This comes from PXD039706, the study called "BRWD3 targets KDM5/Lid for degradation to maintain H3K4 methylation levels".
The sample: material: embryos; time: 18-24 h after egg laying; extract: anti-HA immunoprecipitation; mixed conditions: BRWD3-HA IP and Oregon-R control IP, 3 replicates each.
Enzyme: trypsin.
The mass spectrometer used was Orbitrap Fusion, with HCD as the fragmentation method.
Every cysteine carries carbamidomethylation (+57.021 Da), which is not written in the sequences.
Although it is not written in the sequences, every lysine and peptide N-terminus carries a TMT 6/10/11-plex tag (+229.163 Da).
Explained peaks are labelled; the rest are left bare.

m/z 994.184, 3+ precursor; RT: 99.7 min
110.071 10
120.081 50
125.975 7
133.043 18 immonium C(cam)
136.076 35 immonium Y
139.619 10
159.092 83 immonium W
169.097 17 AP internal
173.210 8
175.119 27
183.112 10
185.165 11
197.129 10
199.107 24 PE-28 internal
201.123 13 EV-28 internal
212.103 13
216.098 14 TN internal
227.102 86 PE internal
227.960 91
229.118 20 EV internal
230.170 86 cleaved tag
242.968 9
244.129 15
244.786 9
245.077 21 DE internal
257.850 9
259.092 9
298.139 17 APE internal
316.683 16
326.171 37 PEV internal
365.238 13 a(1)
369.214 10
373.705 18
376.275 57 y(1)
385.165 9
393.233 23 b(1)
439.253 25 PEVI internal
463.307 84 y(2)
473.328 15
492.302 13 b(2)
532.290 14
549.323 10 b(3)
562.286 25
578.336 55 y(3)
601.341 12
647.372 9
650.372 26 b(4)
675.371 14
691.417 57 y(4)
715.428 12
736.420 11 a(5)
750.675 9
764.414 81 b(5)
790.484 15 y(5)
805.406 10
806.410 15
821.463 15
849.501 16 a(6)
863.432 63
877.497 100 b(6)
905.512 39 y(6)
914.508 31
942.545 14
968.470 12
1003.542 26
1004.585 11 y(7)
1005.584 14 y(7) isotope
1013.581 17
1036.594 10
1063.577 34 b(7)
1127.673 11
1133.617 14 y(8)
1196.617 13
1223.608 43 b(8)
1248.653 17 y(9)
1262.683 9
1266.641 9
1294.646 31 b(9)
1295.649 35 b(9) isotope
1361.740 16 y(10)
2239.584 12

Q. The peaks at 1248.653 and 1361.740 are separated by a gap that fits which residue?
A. A difference of 113.087 is observed; it matches leucine or isoleucine (L/I), residue mass 113.084.

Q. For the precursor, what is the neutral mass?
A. Taking the proton mass 1.00728 off the m/z and then multiplying by 3 gives 2979.530 Da.

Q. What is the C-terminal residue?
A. Residue: lysine (K).

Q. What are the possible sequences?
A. YVGTNLWCAPEVIDEVDVIDSK, confident, 99%

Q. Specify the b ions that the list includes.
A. b1, b2, b3, b4, b5, b6, b7, b8 and b9.

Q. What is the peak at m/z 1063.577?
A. The ion observed at m/z 1063.577 is b(7). It represents the first 7 residues (YVGTNLW), charge 1+.

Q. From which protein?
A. RE25723p (Dmel\CG8173, Q9VX24), residues 205 to 226.

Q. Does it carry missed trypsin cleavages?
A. None.